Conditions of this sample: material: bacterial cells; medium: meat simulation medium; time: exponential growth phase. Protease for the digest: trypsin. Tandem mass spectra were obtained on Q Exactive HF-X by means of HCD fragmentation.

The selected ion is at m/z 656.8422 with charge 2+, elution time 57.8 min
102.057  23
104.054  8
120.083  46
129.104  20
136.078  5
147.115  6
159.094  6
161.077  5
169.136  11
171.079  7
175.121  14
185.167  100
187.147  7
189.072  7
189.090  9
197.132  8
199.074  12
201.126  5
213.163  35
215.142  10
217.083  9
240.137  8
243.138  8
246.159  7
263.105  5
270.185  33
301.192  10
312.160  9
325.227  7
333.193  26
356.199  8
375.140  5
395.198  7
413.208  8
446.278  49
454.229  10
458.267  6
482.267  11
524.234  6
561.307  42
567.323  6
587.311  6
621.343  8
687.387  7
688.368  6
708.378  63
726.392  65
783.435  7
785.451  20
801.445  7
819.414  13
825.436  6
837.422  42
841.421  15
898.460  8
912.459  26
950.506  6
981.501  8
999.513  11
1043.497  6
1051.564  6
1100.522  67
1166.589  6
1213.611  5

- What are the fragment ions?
  y1 +K	147.115
y4 +SFT	482.267
y6 +PF	726.392
y7 +D	841.421
y8 +A	912.459
y9 +M	1043.497
y10 +G	1100.522
y11 +L	1213.611
b2 +VL	213.163
b3 +G	270.185
y1-H2O	129.104
y6-H2O	708.378
a2	185.167
int GM-CO	161.077
int GM	189.072
int GMAD	375.140
immonium M	104.054
immonium F	120.083

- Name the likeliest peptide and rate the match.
  VLGMADPFSFTK
ID confidence: very strong

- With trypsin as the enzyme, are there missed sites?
  There are none.